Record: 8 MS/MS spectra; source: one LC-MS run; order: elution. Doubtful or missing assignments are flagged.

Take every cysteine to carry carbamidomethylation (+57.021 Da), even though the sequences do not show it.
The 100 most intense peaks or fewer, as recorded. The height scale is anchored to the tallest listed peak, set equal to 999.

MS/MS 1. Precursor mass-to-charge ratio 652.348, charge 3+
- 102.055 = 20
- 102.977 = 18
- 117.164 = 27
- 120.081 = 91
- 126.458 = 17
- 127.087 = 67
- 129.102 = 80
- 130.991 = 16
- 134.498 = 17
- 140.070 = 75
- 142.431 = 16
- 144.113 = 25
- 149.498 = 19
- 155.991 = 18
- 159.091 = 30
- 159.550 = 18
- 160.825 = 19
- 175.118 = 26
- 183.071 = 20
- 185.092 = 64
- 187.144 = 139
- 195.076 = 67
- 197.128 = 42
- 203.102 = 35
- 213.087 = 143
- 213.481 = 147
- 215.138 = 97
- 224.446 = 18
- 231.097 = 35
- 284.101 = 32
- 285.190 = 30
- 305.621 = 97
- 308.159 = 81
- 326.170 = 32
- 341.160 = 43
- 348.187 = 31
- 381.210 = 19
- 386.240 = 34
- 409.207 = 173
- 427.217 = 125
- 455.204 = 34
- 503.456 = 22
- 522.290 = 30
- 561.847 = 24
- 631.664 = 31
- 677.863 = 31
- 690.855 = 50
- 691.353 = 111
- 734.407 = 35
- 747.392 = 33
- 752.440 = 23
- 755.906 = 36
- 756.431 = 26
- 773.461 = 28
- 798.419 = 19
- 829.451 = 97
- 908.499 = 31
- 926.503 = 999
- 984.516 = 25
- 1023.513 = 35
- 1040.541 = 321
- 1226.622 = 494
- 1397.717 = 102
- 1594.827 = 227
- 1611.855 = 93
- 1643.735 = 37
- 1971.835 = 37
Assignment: ETITLK[+43.0058]WNPPLRDGGSK (very likely)
Calculated monoisotopic mass: 1954.0272 Da; Backbone bonds with an ion: 9 of 16; From protein: Titin (Ttn, A2ASS6)
Ion assignments: 102.055 -> a1, 129.102 -> y1-H2O, 159.091 -> W immonium, 187.144 -> internal TI-CO, 197.128 -> internal TI-H2O, 203.102 -> a2, 213.087 -> b2-H2O, 215.138 -> internal TI, 231.097 -> b2, 285.190 -> internal LK[+43.0058], 326.170 -> b3-H2O, 348.187 -> y4, 386.240 -> internal TLK[+43.0058], 427.217 -> b4-H2O, 690.855 -> y12-NH3++, 747.392 -> y13-NH3++, 755.906 -> y13++, 829.451 -> y8, 908.499 -> y9-H2O, 926.503 -> y9, 1023.513 -> y10-NH3, 1040.541 -> y10, 1226.622 -> y11, 1397.717 -> y12, 1594.827 -> y14-NH3, 1611.855 -> y14

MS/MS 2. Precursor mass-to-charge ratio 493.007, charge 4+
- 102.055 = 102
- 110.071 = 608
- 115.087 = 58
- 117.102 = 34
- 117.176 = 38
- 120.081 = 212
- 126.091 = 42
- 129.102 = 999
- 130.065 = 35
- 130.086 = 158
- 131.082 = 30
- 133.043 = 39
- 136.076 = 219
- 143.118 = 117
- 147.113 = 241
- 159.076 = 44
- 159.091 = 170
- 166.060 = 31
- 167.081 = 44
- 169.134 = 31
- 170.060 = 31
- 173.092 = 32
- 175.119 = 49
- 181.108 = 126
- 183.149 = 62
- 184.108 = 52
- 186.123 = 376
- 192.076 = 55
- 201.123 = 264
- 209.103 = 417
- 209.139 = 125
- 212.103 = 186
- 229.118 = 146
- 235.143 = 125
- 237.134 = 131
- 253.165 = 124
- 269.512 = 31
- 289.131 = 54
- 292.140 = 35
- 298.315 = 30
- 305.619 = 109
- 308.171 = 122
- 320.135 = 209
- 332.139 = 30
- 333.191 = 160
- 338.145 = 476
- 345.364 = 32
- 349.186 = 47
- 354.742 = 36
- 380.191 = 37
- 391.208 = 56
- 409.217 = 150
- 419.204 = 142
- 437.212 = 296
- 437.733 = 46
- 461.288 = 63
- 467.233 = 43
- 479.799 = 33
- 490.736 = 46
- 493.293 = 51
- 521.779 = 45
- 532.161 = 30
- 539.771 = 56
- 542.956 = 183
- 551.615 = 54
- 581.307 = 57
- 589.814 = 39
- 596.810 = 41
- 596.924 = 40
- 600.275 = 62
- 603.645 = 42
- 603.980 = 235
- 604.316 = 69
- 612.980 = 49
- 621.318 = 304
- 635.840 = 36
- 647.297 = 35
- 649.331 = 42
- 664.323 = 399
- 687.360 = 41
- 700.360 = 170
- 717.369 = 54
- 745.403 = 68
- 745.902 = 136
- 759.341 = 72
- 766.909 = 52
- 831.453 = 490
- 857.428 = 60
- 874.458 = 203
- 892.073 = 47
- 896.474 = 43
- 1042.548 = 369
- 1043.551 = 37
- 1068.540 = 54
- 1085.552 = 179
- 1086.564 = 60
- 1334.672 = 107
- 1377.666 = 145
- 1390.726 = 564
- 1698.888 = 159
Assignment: VEAHVYGKPNPICK[+43.0058]WK (very likely)
Calculated monoisotopic mass: 1968.0040 Da; Backbone bonds with an ion: 10 of 15; From protein: Titin (Ttn, A2ASS6)
Ion assignments: 102.055 -> E immonium, 110.071 -> H immonium, 129.102 -> y1-H2O, 130.086 -> y1-NH3, 133.043 -> C(cam) immonium, 136.076 -> Y immonium, 147.113 -> y1, 159.091 -> W immonium, 201.123 -> a2, 229.118 -> b2, 308.171 -> internal AHV, 320.135 -> internal EAH-H2O, 333.191 -> y2, 338.145 -> internal EAH, 349.186 -> internal YGK, 409.217 -> a4, 419.204 -> b4-H2O, 437.212 -> b4, 437.733 -> y6++, 539.771 -> b10-NH3++, 596.810 -> b11++, 635.840 -> y10++, 647.297 -> y4-NH3, 664.323 -> y4, 717.369 -> y11++, 766.909 -> y12++, 857.428 -> y6-NH3, 874.458 -> y6, 1068.540 -> y8-NH3, 1085.552 -> y8, 1086.564 -> y8 M+1

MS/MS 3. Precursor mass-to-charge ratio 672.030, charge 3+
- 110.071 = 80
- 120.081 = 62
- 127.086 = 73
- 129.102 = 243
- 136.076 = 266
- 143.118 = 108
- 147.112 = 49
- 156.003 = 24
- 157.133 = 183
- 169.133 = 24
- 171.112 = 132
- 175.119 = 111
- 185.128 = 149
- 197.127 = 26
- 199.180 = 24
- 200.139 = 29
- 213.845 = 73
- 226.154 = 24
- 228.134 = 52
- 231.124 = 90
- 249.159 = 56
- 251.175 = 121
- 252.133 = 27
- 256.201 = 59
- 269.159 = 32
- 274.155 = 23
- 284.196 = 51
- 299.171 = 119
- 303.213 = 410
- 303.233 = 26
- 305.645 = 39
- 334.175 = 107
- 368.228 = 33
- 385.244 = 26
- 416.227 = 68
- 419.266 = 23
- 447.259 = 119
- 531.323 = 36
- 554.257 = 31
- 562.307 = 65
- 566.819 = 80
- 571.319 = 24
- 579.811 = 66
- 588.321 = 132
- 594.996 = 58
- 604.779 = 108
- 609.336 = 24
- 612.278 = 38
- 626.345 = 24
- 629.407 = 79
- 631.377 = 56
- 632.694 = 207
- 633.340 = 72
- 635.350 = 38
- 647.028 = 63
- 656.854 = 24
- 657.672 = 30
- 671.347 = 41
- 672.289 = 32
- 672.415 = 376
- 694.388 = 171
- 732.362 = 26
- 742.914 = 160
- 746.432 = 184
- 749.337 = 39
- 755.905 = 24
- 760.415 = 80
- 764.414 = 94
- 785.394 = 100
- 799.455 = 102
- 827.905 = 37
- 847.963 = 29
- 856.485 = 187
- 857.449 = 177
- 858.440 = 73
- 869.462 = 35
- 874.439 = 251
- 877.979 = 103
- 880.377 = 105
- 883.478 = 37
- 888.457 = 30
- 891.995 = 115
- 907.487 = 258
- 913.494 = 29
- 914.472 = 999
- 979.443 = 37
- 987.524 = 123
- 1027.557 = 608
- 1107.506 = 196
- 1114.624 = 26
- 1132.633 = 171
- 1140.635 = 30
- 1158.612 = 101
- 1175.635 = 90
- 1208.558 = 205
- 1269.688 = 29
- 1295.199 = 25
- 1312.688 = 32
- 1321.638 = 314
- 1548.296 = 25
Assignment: VPK[+43.0058]FSGGSAIIGYYLDKR (toss-up); or [+43.0058]-VPKFSGGSAIIGYYLDKR (long shot)
The doubt is over which residue is modified.
Ion assignments under the best match: 120.081 -> F immonium, 136.076 -> Y immonium, 169.133 -> a2, 175.119 -> y1, 197.127 -> b2, 284.196 -> internal IIG, 303.213 -> y2, 334.175 -> internal IGY, 368.228 -> b3, 385.244 -> internal SAII, 416.227 -> internal PK[+43.0058]F, 447.259 -> internal IIGY, 531.323 -> y4, 562.307 -> y9-NH3++, 694.388 -> y5, 785.394 -> b8-H2O, 857.449 -> y6, 874.439 -> b9, 914.472 -> y7, 987.524 -> b10, 1027.557 -> y8, 1140.635 -> y9

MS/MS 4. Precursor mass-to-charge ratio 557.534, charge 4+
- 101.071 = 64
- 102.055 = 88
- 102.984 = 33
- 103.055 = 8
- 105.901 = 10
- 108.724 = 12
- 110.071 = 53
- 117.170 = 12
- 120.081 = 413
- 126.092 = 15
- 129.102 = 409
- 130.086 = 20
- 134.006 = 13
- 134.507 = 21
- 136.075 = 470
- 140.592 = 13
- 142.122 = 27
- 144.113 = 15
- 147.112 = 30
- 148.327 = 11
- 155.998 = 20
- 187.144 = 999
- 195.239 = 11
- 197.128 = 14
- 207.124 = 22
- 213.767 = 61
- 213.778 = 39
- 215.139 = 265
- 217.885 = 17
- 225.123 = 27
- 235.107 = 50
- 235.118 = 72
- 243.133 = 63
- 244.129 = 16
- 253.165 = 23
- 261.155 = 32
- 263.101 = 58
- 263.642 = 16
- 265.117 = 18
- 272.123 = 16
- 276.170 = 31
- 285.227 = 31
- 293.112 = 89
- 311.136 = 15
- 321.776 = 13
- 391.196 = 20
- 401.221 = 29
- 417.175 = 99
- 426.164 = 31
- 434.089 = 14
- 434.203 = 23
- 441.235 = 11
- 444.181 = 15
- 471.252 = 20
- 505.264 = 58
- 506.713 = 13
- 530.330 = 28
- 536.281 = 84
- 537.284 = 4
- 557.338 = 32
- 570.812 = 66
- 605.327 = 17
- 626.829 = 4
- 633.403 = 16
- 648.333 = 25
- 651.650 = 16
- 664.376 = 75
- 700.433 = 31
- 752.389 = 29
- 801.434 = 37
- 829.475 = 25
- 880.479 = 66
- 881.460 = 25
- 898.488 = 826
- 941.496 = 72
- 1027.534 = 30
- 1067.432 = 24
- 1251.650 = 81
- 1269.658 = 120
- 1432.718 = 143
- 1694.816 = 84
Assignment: TIFK[+42.0106]DFYELEPHKFQNK isolated at M+1 (near certain)
Calculated monoisotopic mass: 2225.1157 Da; Backbone bonds with an ion: 12 of 16
Ion assignments: 101.071 -> Q immonium, 102.055 -> E immonium, 110.071 -> H immonium, 120.081 -> F immonium, 126.092 -> K(ac)-NH3 immonium, 129.102 -> y1-H2O, 130.086 -> y1-NH3, 136.075 -> Y immonium, 147.112 -> y1, 187.144 -> a2, 197.128 -> b2-H2O, 207.124 -> internal PH-CO, 215.139 -> b2, 225.123 -> internal EL-H2O, 235.107 -> internal DF-CO, 235.118 -> internal PH, 243.133 -> internal EL, 244.129 -> y2-NH3, 261.155 -> y2, 263.101 -> internal DF, 265.117 -> internal YE-CO, 276.170 -> internal KF, 293.112 -> internal YE, 311.136 -> internal FY, 401.221 -> y6++, 426.164 -> internal DFY, 441.235 -> y7-NH3++, 505.264 -> y8-H2O++, 536.281 -> y4, 537.284 -> y4 M+1, 570.812 -> y9++, 664.376 -> y5, 801.434 -> y6, 881.460 -> y7-NH3, 898.488 -> y7, 1027.534 -> y8, 1251.650 -> y10-H2O, 1269.658 -> y10, 1432.718 -> y11, 1694.816 -> y13

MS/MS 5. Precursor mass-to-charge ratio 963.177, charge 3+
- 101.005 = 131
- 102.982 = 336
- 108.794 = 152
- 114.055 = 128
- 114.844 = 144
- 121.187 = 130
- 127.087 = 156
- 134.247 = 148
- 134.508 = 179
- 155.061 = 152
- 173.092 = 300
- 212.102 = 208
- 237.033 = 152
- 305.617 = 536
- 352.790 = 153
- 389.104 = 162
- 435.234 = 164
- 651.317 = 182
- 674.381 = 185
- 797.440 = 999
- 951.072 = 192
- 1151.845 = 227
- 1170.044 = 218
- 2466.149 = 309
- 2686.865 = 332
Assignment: ATGNPNPDIVWLK[+42.0106]NSDIIVPHKYPR isolated at M+1 (toss-up)
Ion assignments: 173.092 -> b2, 212.102 -> b3-H2O, 435.234 -> y3, 797.440 -> y6

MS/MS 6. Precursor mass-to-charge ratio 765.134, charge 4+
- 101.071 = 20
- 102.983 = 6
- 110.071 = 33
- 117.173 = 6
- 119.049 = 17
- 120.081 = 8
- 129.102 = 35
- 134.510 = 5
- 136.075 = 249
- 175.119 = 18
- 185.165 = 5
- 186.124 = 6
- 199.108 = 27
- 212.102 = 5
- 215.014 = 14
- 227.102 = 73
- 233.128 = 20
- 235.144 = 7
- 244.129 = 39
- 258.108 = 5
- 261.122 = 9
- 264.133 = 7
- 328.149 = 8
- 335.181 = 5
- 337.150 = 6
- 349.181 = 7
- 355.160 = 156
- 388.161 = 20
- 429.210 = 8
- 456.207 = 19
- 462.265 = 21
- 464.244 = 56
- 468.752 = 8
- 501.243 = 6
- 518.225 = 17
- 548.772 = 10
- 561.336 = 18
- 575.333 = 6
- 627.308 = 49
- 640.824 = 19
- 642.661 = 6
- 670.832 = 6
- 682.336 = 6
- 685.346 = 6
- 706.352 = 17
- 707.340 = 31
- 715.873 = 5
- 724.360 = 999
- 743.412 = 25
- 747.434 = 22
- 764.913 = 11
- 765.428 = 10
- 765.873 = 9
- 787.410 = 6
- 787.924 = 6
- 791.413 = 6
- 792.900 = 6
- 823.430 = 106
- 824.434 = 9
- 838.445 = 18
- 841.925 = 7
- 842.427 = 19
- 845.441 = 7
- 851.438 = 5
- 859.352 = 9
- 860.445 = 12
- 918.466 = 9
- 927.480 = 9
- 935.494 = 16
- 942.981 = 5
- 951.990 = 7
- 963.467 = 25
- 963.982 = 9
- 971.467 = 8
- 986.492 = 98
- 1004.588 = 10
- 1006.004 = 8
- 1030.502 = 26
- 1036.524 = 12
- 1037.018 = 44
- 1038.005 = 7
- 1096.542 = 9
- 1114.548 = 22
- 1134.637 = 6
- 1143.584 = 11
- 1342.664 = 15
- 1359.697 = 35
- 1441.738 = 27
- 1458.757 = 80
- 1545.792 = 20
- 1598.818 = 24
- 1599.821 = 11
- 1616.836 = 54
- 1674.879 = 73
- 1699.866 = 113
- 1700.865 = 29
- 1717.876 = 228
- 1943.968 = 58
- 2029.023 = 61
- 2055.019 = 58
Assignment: KFIWTNHK[+43.0058]FNVSATPEQYVPYSTTR (likely)
Ion assignments: 101.071 -> Q immonium, 110.071 -> H immonium, 120.081 -> F immonium, 136.075 -> Y immonium, 175.119 -> y1, 186.124 -> b3-H2O++, 199.108 -> internal TP, 227.102 -> internal PE, 233.128 -> internal PY-CO, 258.108 -> internal EQ, 261.122 -> internal PY, 328.149 -> internal TPE, 337.150 -> internal PEQ-H2O, 355.160 -> internal PEQ, 456.207 -> internal TPEQ, 464.244 -> y4, 518.225 -> internal PEQY, 548.772 -> y9-H2O++, 575.333 -> b4, 627.308 -> y5, 670.832 -> y11++, 706.352 -> y6-H2O, 707.340 -> y6-NH3, 724.360 -> y6, 823.430 -> y7, 824.434 -> y7 M+1, 927.480 -> b7, 963.982 -> b16-NH3++, 971.467 -> y17-H2O++, 986.492 -> y8, 1036.524 -> b17++, 1096.542 -> y9-H2O, 1114.548 -> y9, 1342.664 -> b10-NH3, 1359.697 -> b10, 1441.738 -> b11-NH3, 1458.757 -> b11, 1545.792 -> b12, 1598.818 -> b13-H2O, 1599.821 -> b13-H2O M+1, 1616.836 -> b13, 1699.866 -> b14-H2O, 1700.865 -> b14-H2O M+1, 1717.876 -> b14, 1943.968 -> b16, 2055.019 -> b17-NH3

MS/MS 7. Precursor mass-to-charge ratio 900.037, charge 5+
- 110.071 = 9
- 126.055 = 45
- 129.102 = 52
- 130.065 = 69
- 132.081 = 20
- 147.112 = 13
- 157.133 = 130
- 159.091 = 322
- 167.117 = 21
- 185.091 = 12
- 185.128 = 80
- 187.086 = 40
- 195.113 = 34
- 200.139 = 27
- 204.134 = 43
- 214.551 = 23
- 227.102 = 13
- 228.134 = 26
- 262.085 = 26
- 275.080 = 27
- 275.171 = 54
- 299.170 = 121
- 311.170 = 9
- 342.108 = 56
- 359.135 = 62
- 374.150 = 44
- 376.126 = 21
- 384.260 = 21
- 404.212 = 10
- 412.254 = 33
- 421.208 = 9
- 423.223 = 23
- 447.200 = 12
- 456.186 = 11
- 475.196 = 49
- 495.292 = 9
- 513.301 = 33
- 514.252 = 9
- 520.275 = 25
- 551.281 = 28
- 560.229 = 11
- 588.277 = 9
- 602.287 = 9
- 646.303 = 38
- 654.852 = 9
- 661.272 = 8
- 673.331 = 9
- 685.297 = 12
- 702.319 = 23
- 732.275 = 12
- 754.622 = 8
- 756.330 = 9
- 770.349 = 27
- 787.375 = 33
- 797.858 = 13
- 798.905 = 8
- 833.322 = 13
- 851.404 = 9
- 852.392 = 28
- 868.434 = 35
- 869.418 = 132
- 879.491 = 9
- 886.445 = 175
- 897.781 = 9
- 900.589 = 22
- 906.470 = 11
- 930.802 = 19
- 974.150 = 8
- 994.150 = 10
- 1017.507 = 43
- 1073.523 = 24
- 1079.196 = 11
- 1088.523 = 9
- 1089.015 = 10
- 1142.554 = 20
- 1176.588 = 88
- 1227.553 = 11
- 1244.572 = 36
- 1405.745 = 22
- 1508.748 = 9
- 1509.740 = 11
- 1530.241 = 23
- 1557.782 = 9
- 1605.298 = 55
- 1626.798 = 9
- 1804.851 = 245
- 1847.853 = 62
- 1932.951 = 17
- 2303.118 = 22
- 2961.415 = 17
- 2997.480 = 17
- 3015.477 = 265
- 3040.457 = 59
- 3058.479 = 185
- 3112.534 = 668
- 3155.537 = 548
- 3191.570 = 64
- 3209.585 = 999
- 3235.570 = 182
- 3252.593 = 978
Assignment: ALNLTCNVWGDPPPEVSWLK[+42.0106]NEKPLTSDDHCSLKFEAGK isolated at M+1 (toss-up); or ALNLTCNVWGDPPPEVSWLKNEK[+42.0106]PLTSDDHCSLKFEAGK isolated at M+1 (long shot); or ALNLTCNVWGDPPPEVSWLK[+42.0106]N[+0.9840]EKPLTSDDHCSLKFEAGK (long shot)
From protein: Myomesin-1 (Myom1, Q62234)
Ion assignments under the best match: 110.071 -> H immonium, 129.102 -> y1-H2O, 147.112 -> y1, 157.133 -> a2, 159.091 -> W immonium, 167.117 -> b2-H2O, 185.128 -> b2, 204.134 -> y2, 275.171 -> y3, 299.170 -> b3, 359.135 -> internal WGD, 374.150 -> internal CNV, 376.126 -> internal TCN, 384.260 -> a4, 404.212 -> y4, 412.254 -> b4, 421.208 -> internal PPPE, 423.223 -> internal PPEV, 456.186 -> internal WGDP, 475.196 -> internal TCNV, 495.292 -> b5-H2O, 513.301 -> b5, 514.252 -> internal PLTSD, 520.275 -> internal PPPEV, 551.281 -> y5, 560.229 -> internal CNVW, 602.287 -> y16+++, 646.303 -> y11++, 673.331 -> b6, 770.349 -> b7-NH3, 787.375 -> b7, 797.858 -> y14++, 868.434 -> b8-H2O, 869.418 -> b8-NH3, 879.491 -> y8, 886.445 -> b8, 897.781 -> b23+++, 1088.523 -> y19++, 1089.015 -> y19++ M+1, 1176.588 -> y10, 1227.553 -> b11-NH3, 1244.572 -> b11, 1804.851 -> y16, 1932.951 -> y17, 2303.118 -> b20-NH3, 3040.457 -> y26-NH3

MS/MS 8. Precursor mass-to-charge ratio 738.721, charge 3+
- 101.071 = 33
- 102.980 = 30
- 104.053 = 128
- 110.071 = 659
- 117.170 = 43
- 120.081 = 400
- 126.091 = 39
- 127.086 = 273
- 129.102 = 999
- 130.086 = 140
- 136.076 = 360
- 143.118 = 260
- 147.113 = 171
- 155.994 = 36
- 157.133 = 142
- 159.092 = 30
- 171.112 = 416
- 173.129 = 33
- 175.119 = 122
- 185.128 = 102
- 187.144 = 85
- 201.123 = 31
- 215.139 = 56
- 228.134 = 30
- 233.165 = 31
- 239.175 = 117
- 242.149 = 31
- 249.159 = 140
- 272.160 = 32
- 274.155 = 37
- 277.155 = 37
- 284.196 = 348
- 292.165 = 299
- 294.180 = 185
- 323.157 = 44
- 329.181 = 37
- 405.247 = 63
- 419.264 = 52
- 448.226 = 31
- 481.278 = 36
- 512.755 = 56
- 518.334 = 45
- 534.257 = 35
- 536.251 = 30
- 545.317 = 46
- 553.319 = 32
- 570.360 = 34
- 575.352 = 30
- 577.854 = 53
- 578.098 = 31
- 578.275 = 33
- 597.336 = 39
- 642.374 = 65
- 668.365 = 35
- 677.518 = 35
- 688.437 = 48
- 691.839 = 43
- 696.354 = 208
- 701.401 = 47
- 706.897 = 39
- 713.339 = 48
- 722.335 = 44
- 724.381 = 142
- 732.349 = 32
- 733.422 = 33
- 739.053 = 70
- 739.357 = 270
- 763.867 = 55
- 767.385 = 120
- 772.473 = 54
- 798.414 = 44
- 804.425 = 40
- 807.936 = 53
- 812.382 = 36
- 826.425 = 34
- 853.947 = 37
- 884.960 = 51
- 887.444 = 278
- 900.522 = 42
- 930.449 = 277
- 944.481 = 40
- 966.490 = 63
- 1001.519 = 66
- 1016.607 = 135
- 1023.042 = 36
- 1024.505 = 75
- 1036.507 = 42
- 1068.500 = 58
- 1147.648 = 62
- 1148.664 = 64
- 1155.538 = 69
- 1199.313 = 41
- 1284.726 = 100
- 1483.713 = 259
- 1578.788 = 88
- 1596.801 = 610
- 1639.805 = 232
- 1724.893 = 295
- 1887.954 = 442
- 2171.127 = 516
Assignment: unidentified

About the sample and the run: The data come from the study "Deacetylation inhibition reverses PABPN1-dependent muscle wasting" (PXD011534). Species: Mus musculus. Recorded for this sample: genotype: PABPN1 knockdown (shRNA); extract: acetyl-lysine peptide enrichment. Digest: trypsin. MS instrument: Q Exactive.